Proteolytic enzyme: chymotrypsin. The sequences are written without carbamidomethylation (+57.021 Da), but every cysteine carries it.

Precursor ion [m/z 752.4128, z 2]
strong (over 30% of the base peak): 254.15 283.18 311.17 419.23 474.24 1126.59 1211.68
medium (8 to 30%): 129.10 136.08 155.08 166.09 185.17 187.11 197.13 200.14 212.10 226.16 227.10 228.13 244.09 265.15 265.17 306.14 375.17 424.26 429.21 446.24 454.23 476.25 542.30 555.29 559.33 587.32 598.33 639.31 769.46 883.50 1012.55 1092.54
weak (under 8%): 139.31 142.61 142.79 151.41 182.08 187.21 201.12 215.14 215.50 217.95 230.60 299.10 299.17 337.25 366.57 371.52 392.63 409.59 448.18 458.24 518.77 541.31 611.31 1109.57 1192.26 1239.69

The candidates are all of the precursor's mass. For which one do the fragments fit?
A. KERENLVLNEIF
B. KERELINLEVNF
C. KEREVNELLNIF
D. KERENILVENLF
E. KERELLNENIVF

Select E (KERELLNENIVF).

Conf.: high
Ion assignments: 166.09: y_1, 265.15: y_2, 555.29: b_9-17^2+, 769.46: b_6, 883.50: b_7, 1012.55: b_8, 1109.57: b_9-17, 1126.59: b_9